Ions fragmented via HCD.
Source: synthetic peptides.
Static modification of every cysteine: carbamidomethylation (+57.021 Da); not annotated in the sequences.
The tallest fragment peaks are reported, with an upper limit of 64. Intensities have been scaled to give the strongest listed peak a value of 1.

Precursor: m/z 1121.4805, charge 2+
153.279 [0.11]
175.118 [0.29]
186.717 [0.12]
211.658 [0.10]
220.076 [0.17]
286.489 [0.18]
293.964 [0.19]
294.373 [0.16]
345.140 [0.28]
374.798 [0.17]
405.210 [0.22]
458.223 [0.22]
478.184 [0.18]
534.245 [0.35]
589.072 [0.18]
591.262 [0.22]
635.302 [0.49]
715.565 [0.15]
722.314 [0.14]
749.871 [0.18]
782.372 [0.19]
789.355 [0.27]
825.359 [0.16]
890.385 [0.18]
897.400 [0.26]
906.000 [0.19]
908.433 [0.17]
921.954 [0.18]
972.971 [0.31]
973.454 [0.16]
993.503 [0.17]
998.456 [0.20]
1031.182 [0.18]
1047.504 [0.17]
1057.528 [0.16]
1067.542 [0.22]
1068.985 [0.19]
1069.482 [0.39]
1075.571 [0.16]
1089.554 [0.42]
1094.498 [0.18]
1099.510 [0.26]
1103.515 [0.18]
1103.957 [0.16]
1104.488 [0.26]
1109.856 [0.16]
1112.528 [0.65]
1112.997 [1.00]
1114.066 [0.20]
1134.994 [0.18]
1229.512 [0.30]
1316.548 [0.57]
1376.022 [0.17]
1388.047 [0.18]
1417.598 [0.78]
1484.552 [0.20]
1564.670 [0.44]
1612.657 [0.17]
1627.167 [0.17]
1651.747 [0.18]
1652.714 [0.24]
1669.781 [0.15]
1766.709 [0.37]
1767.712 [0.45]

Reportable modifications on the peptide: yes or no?
None to report.

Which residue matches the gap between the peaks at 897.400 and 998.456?
A residue mass of 101.048, that of threonine (T), matches the observed gap of 101.056.

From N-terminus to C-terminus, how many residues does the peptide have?
A total of 20 residues.

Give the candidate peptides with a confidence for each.
1. STSSIDSFTSCATDFTETER	99%

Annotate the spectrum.
y1 175.118, b4-H2O 345.140, y3 405.210, b5-H2O 458.223, y4 534.245, b6 591.262, y5 635.302, y6 782.372, b8 825.359, y7 897.400, y8 998.456, y9 1069.482, y10 1229.512, y11 1316.548, y12 1417.598, y13 1564.670, y15 1766.709, y15 13C 1767.712

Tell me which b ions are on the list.
b6 and b8.

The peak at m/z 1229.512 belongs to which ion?
The ion y10 accounts for m/z 1229.512: the last 10 residues (CATDFTETER), charge 1+.